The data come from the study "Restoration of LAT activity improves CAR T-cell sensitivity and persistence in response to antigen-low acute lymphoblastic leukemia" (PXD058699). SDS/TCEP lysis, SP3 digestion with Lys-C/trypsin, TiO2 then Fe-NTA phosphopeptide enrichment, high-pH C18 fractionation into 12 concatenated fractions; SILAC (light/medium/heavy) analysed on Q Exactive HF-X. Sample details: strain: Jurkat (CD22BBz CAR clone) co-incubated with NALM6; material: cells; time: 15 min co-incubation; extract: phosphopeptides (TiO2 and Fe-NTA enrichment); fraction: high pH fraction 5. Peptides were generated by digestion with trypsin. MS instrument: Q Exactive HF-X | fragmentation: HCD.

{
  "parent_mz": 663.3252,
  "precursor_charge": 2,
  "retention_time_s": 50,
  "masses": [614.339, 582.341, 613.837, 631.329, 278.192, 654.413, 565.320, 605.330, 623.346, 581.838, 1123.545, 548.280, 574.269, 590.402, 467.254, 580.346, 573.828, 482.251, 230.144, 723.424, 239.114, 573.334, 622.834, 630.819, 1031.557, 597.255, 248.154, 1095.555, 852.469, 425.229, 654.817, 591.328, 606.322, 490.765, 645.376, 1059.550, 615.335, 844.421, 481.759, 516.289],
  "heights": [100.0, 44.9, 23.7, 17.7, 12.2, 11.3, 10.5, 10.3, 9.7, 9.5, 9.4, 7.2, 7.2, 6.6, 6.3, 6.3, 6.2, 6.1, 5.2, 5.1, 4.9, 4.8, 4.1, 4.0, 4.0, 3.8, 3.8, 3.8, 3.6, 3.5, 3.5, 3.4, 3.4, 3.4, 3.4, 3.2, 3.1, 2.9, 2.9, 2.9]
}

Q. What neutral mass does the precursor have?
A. 1324.636 Da, the result of (m/z minus 1.00728) times 2.

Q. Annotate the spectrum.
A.
| m/z | ion |
|---|---|
| 278.192 | y2 |
| 425.229 | y3 |
| 654.413 | y5 |
| 248.154 | b2 |
| 590.402 | y5-CH4SO |
| 723.424 | y6-H3PO4 |
| 852.469 | y7-H3PO4 |
| 490.765 | y8-H3PO4 2+ |
| 1095.555 | y9-H3PO4 |
| 548.280 | y9-H3PO4 2+ |
| 230.144 | b2-H2O |
| 574.269 | b5-H3PO4 |
| 614.339 | parent-H3PO4 2+ |
| 631.329 | parent-CH4SO 2+ |
| 654.817 | parent-NH3 2+ |

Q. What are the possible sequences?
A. K(+4)DQES(ph)PK(+4)M(ox)PR(+6) (0.99)